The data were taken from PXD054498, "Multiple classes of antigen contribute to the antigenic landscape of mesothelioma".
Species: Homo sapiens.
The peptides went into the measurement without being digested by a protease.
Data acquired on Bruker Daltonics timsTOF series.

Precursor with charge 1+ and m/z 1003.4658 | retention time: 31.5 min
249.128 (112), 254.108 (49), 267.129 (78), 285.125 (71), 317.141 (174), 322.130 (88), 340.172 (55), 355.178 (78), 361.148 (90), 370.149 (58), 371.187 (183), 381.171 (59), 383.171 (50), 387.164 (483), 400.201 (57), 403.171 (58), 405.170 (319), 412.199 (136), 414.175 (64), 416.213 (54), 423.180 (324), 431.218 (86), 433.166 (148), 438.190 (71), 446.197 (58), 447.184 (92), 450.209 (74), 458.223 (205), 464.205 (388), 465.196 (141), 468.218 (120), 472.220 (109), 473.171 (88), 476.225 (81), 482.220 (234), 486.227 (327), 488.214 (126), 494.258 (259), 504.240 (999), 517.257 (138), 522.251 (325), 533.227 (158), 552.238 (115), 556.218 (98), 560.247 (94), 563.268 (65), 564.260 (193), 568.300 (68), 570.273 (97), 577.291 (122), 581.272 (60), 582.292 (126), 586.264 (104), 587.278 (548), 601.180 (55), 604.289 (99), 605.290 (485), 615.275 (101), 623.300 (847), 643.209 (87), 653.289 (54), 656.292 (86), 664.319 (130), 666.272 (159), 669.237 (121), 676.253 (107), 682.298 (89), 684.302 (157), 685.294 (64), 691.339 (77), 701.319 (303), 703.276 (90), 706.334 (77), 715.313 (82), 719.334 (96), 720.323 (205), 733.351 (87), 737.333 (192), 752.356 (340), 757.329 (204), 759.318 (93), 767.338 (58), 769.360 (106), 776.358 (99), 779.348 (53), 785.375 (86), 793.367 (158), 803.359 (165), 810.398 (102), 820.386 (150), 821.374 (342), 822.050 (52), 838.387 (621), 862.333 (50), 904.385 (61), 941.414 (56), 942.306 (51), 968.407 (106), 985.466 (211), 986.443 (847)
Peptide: SFSTVTNTF
Certainty: very strong
Other contenders: none in contention
PTMs: none
Elemental formula: C45H66N10O16
Backbone bonds with an ion: 7 of 8
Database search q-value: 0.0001
Neutral mass: 1002.459 Da
Stretches of unproven order: S1-F2
What each peak is:
267.129 y2
381.171 y3
482.220 y4
581.272 y5
769.360 y7
322.130 b3
423.180 b4
522.251 b5
623.300 b6
737.333 b7
838.387 b8
464.205 y4-H2O
465.196 y4-NH3
563.268 y5-H2O
564.260 y5-NH3
664.319 y6-H2O
752.356 y7-NH3
405.170 b4-H2O
504.240 b5-H2O
605.290 b6-H2O
719.334 b7-H2O
720.323 b7-NH3
820.386 b8-H2O
821.374 b8-NH3
494.258 a5
985.466 precursor-H2O
986.443 precursor-NH3
317.141 internal TNT
416.213 internal TVTN